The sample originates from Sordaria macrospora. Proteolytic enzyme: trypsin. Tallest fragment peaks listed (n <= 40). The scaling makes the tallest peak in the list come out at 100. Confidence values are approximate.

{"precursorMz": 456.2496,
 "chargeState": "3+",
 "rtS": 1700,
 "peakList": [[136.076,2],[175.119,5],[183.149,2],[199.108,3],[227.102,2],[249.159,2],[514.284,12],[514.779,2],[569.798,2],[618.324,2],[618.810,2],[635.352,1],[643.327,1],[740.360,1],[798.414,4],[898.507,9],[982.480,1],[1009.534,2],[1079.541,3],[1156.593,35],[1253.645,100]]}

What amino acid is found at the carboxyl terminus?
Arginine [R].

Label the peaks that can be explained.
m/z 175.119: y1
m/z 183.149: a2
m/z 199.108: internal PE-CO
m/z 227.102: internal PE
m/z 514.284: y8 2+
m/z 569.798: y9-H2O 2+
m/z 618.324: y10-H2O 2+
m/z 618.810: y10-NH3 2+
m/z 740.360: internal PEEVRE
m/z 898.507: y7
m/z 1009.534: y8-H2O
m/z 1156.593: y9
m/z 1253.645: y10

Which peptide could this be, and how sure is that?
LPEEVREPLER (firm, 99%)

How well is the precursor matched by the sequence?
The calculated m/z is 456.2490, so the error is +1.3 ppm.

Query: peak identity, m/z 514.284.
The m/z 514.284 peak is y8 2+, meaning the last 8 residues (EVREPLER), charge 2+.

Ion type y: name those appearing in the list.
y1, y7, y8, y9 and y10.